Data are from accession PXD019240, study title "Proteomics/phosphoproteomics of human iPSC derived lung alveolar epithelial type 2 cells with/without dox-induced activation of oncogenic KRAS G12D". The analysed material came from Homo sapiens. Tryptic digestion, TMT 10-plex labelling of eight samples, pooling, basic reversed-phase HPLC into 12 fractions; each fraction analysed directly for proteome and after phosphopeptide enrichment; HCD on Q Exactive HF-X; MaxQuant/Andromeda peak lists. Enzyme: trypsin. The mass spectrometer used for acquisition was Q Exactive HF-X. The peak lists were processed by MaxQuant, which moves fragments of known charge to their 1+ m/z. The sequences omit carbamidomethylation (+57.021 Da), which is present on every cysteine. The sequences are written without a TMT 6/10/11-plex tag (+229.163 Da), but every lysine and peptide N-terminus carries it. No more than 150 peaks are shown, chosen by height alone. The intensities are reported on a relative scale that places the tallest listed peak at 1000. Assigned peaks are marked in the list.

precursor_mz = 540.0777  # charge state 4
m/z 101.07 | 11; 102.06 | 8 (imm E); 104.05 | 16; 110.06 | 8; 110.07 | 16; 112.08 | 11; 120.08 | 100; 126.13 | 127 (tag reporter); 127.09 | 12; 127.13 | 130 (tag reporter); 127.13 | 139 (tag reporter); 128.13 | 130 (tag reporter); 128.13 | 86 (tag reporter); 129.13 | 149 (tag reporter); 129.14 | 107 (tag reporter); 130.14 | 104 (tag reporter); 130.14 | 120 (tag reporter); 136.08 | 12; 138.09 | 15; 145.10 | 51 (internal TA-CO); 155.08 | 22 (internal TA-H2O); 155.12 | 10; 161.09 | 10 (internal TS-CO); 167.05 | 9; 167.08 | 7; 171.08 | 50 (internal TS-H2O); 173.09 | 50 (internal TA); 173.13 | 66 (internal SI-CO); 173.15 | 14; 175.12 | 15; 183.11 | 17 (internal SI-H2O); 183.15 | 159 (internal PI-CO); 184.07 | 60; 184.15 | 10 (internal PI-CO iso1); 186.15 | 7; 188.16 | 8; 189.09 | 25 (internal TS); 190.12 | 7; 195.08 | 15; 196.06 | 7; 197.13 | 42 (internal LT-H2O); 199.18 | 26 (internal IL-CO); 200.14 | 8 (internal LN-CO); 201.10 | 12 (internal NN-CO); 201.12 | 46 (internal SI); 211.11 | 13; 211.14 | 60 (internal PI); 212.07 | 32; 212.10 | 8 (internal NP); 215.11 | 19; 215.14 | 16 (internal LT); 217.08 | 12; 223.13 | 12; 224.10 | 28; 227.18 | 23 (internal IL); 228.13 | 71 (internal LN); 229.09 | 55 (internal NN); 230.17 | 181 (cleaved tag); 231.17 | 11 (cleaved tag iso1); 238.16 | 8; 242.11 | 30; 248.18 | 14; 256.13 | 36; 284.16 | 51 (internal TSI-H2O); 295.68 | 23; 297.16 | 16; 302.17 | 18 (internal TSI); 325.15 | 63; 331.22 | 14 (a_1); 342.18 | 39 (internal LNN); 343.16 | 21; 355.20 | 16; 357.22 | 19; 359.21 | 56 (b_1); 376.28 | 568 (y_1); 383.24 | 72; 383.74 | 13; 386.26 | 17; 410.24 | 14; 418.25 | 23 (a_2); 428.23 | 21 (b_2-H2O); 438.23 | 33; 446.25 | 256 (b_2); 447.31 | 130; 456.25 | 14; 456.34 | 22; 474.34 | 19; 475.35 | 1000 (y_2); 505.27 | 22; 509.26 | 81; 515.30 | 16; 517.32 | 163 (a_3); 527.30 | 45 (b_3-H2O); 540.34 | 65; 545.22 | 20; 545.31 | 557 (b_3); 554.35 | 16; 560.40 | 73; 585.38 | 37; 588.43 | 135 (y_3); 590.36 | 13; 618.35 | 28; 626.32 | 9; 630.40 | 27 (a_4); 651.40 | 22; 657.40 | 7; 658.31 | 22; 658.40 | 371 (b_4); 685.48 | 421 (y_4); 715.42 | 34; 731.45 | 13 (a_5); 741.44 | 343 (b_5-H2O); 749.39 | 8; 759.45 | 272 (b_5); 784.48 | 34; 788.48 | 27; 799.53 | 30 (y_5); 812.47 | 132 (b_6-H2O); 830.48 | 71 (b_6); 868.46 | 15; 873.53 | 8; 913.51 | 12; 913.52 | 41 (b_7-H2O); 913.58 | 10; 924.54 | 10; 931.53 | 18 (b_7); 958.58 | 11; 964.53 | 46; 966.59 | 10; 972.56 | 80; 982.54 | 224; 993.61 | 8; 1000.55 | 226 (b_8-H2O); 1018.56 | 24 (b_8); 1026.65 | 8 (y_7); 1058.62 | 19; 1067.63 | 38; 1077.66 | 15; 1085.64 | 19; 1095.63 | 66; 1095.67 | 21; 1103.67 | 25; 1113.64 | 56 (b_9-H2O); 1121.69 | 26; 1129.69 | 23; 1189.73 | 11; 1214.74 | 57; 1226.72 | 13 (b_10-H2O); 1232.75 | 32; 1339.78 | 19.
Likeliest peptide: ESVLTATSILNNPIVK [99%]
Calculated monoisotopic mass: 2156.2822 Da | Precursor error: -0.2 ppm | Backbone bonds with an ion: 14 of 15 | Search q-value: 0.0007 | From protein: DBIRD complex subunit ZNF326 (ZNF326, Q5BKZ1) | Position in protein: 444-459 | Observed mass: 2156.282 Da | Order taken from the database: L10-N11